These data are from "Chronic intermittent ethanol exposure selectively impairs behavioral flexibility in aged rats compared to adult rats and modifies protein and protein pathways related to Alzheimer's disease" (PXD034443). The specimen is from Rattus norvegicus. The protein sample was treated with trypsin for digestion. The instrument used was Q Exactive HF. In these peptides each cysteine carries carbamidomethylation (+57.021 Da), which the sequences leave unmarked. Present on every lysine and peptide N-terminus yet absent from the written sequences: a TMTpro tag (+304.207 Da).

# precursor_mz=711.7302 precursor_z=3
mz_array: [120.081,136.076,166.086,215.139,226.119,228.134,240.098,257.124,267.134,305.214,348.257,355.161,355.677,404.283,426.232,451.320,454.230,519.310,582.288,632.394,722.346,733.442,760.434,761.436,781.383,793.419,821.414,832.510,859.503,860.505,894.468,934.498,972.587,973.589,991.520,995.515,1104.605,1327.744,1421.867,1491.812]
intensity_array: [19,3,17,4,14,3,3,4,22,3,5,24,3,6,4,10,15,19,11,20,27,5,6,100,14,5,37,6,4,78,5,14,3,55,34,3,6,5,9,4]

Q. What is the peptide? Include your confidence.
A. VDIEVLPQEVQQALTF
P(correct): 99%

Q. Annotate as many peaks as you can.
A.
imm. F: 120.081
y1: 166.086
internal-LT: 215.139
internal-PQ: 226.119
internal-VQ: 228.134
internal-QQ: 257.124
y2: 267.134
tag ion: 305.214
internal-PQE: 355.161
b1: 404.283
internal-PQEV: 454.230
b2: 519.310
internal-PQEVQ: 582.288
b3: 632.394
a4: 733.442
b4: 761.436
a5: 832.510
b5: 860.505
b6: 973.589
b9: 1327.744

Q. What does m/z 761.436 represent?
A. m/z: 761.436 | Ion: b4 | Description: the first 4 residues (VDIE), charge 1+

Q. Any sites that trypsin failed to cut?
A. There are none.

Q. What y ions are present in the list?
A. y1 and y2.